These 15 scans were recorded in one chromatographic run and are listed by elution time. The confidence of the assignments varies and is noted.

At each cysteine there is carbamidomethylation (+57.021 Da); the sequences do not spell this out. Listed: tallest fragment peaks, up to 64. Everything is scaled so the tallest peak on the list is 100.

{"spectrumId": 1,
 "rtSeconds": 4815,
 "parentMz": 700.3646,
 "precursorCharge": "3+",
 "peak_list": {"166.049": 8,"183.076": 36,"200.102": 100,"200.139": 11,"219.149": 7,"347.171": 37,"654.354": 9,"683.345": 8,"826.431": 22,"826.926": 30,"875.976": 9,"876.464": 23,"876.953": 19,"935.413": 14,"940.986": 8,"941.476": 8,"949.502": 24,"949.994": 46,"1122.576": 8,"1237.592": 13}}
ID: AQFVSTVKN(+0.98)HTMVHEQLK isolated at M+1
Conf.: strong
Could also be: nothing close
Assignments: b2-NH3 at 183.076; b2 at 200.102; b3 at 347.171; y5 at 654.354; y11++ at 683.345; y14++ at 826.926; y15++ at 876.464; y16-H2O++ at 940.986; y16-NH3++ at 941.476; y16++ at 949.994; y9 at 1122.576; y10 at 1237.592

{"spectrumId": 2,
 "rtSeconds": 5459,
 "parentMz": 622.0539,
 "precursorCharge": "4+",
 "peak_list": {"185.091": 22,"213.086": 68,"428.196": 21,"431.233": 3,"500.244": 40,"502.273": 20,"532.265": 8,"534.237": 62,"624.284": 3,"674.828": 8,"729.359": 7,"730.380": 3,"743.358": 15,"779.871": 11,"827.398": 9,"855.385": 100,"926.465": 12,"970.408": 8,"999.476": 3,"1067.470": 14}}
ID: RGEVDAGAAVHIGDHPGDDIAGAQR isolated at M+1
Conf.: strong
Could also be: nothing close
Assignments: y4 at 431.233; y10++ at 500.244; y5 at 502.273; b11++ at 532.265; b14++ at 674.828; y7 at 730.380; b15++ at 743.358; y15++ at 779.871; b9 at 827.398; b10 at 926.465; y10 at 999.476

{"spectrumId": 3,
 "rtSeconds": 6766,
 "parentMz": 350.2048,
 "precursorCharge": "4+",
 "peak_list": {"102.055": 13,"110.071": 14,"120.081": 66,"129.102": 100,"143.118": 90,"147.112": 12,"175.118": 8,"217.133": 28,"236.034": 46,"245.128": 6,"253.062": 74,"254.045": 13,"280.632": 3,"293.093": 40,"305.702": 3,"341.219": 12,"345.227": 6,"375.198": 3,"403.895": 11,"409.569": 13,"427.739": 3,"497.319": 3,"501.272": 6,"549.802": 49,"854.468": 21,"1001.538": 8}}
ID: GLKPFDELRPPK isolated at M+1
Conf.: weak
Could also be: GLKPFEDLRPPK isolated at M+1, very weak
The fragments do not clearly separate these candidates.
Assignments under the best match: E immonium at 102.055; F immonium at 120.081; y1-H2O at 129.102; a2 at 143.118; y1 at 147.112; internal PF-CO at 217.133; internal PF at 245.128; y5++ at 305.702; y3 at 341.219; y10+++ at 409.569; y7++ at 427.739; y4 at 497.319; y8++ at 501.272; y9++ at 549.802; y7 at 854.468; y8 at 1001.538

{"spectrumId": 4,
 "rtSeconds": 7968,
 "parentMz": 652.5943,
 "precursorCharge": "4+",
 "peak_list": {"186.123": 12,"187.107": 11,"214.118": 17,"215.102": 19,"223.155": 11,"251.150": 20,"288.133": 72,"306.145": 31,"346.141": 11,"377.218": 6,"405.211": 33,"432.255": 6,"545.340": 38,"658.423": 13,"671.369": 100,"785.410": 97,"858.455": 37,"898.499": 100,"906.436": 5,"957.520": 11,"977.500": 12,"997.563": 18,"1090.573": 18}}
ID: HLEVNPHLNHTYVEQHLLGISR isolated at M+1
Conf.: weak
Could also be: nothing close
Assignments: a2 at 223.155; b2 at 251.150; y4 at 432.255; y5 at 545.340; y6 at 658.423; b15++ at 906.436

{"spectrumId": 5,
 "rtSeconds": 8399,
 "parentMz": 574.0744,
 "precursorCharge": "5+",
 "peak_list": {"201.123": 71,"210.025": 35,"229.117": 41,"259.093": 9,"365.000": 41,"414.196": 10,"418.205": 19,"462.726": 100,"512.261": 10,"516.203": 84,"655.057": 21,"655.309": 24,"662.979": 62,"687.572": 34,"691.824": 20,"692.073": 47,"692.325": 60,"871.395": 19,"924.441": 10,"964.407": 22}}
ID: VEEIKYDPDRFEFGDVPHDPETTK isolated at M+3
Conf.: weak
Could also be: nothing close
Assignments: a2 at 201.123; b2 at 229.117; internal EE at 259.093; y7++ at 414.196; y8++ at 462.726; y9++ at 512.261; y17+++ at 662.979; y8 at 924.441

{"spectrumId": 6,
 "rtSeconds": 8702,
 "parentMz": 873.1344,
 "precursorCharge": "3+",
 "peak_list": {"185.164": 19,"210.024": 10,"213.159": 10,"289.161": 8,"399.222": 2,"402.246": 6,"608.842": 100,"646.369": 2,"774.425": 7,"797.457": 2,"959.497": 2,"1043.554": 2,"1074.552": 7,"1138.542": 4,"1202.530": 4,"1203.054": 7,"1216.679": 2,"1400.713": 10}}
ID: AFITVNKNSVPNDPRSPFVTSGLR isolated at M+1
Conf.: weak
Could also be: nothing close
Assignments: y11++ at 608.842; b6 at 646.369; y11 at 1216.679; b13 at 1400.713

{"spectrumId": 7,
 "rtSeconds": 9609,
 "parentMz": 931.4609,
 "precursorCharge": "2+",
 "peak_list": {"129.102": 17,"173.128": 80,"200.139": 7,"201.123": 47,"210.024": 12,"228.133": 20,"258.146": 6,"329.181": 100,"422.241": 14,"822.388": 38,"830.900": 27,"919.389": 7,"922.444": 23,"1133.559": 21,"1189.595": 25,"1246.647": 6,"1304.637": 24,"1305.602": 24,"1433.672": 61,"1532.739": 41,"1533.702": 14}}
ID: SIQVEDYFARETFQK isolated at M+1
Conf.: strong
Could also be: nothing close
Assignments: y1-H2O at 129.102; a2 at 173.128; internal QV-CO at 200.139; b2 at 201.123; internal QV at 228.133; y2-NH3 at 258.146; b3 at 329.181; y3 at 422.241; y13-NH3++ at 822.388; y13++ at 830.900; parent-NH3++ at 922.444; y9 at 1189.595; y10 at 1304.637; y11 at 1433.672; y12 at 1532.739

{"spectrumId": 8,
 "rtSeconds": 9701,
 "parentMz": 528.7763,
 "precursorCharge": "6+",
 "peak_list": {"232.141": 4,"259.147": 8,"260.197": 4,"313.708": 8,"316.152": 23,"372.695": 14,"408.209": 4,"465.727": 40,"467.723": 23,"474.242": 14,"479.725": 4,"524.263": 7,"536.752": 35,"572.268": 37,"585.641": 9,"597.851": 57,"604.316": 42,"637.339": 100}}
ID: GHGLPHDPFNAIVGPRPIGWISSQDREGR isolated at M+2
Conf.: strong
Could also be: nothing close
Assignments: y2 at 232.141; y4++ at 259.147; y8++ at 467.723; b9++ at 479.725; y9++ at 524.263; b10++ at 536.752; b11++ at 572.268; y16+++ at 604.316; y17+++ at 637.339

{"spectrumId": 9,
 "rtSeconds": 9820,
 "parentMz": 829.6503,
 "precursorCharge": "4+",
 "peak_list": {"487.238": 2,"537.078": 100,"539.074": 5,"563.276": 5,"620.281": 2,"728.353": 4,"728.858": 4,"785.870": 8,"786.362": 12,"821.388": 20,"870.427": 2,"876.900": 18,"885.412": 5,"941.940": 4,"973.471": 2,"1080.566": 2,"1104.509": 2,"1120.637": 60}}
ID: MRQFPQGQMLNTLQAN(+0.98)GELNATHIDQMAR isolated at M+1
Conf.: strong
Could also be: nothing close
Assignments: b8++ at 487.238; b4 at 563.276; y5 at 620.281; y13++ at 728.353; y13++ 13C at 728.858; y14++ at 785.870; y15++ at 821.388; y7 at 870.427; y16-NH3++ at 876.900; y16++ at 885.412; b8 at 973.471; b9 at 1104.509

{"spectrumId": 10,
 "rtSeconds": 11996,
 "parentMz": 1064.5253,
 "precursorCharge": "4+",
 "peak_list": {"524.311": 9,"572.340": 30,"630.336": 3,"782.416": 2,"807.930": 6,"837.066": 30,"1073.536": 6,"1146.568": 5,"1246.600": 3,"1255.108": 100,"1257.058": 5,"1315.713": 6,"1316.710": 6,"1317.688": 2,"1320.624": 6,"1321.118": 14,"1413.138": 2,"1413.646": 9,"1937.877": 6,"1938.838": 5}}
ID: IIESVYQGAGQLAVNAMPPTQWSYDDSIKDAAFDPEKAK isolated at M+1
Conf.: weak
Could also be: nothing close
Assignments: b5-H2O at 524.311; y5 at 572.340; y22+++ at 837.066; y10-H2O at 1073.536; b11 at 1146.568; y22-NH3++ at 1246.600; y22++ at 1255.108; y12-NH3 at 1315.713; y12-NH3 13C at 1316.710; y23++ at 1320.624; y23++ 13C at 1321.118; y25++ at 1413.138; y25++ 13C at 1413.646

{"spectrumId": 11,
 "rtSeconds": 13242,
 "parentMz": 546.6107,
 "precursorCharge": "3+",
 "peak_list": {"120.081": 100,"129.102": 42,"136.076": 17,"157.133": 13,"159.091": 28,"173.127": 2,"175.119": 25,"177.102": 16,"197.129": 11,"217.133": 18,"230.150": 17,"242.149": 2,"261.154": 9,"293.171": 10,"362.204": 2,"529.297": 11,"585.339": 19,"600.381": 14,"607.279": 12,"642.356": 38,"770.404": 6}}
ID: GFWETVFQGPIAER isolated at M+1
Conf.: strong
Could also be: nothing close
Assignments: F immonium at 120.081; W immonium at 159.091; y1 at 175.119; a2 at 177.102; y5++ at 293.171; y5 at 585.339; y6 at 642.356

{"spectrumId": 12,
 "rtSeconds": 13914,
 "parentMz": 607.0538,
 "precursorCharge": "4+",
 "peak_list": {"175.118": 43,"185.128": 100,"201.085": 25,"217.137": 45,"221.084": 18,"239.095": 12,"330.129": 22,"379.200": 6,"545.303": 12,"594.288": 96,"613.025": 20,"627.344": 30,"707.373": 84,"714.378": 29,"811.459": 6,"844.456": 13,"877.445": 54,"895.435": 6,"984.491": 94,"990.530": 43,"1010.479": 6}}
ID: ALAEEILKGWNSTDGMLSQMTK isolated at M+2
Conf.: strong
Could also be: ALAEEILKGWN(+0.98)STDGMLSQMTK isolated at M+1, very weak
The 1 Da shift has two readings: isotope or deamidation.
Assignments under the best match: b2 at 185.128; internal AE at 201.085; internal AEE at 330.129; y3 at 379.200; y5 at 594.288; y6 at 707.373; y8 at 895.435

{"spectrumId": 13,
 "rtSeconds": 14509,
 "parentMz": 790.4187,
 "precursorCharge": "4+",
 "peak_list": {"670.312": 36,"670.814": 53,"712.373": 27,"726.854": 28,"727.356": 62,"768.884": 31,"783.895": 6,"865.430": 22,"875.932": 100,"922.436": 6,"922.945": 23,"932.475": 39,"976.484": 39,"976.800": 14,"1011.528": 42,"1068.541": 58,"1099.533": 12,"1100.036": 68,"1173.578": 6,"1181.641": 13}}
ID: RLIKNDFMAAFNDVDLILGPTTPNPAWK isolated at M+1
Conf.: moderate
Could also be: RLVKNDFMAAFNEVDIILGPTTPNPAWK isolated at M+1, very weak
The fragments do not clearly separate these candidates.
Assignments under the best match: y6 at 712.373; b13++ at 768.884; b15++ at 875.932; b16++ at 932.475; y9 at 1011.528; y10 at 1068.541; y11 at 1181.641

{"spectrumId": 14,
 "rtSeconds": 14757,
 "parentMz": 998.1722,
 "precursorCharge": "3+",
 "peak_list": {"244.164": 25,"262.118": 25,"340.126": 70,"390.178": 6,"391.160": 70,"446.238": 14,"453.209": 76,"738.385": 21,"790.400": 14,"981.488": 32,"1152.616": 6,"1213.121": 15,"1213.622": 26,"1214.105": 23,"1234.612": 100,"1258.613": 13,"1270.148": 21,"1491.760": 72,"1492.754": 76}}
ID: DSHLIGQFGVGFYSAFIVADKVDVYSR isolated at M+2
Conf.: weak
Could also be: nothing close
Assignments: b3 at 340.126; internal GQFG at 390.178; internal IGQF at 446.238; b4 at 453.209; y6 at 738.385; y8 at 981.488; y22++ at 1213.121; y22++ 13C at 1213.622; b12 at 1258.613

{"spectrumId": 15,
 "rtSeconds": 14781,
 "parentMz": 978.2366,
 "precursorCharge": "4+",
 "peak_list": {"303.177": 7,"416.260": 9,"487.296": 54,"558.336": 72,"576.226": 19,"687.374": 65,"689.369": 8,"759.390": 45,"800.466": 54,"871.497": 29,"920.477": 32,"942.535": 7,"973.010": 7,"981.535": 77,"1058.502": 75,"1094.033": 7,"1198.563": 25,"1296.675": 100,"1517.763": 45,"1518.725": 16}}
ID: SAISSLTHAISLDPYSGEQIGTYPFDTDAALEAALQR isolated at M+1
Conf.: strong
Could also be: nothing close
Assignments: y2 at 303.177; y3 at 416.260; y4 at 487.296; y5 at 558.336; internal PFDTD at 576.226; y6 at 687.374; y14++ at 759.390; y7 at 800.466; y8 at 871.497; y9 at 942.535; b10 at 981.535; b13 at 1296.675; y14 at 1517.763

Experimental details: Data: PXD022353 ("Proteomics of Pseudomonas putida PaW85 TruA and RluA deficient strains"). The biological material was derived from Pseudomonas putida KT2440. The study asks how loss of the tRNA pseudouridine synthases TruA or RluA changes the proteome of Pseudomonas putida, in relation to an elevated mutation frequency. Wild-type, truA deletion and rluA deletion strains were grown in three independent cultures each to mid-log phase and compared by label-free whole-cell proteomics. Sample conditions: strain: PaW85 (KT2440 isogenic); material: whole cells; genotype: truA deletion; medium: M9 glucose + casamino acids; time: mid-log phase. The enzyme used for digestion was trypsin. Data acquired on LTQ Orbitrap XL.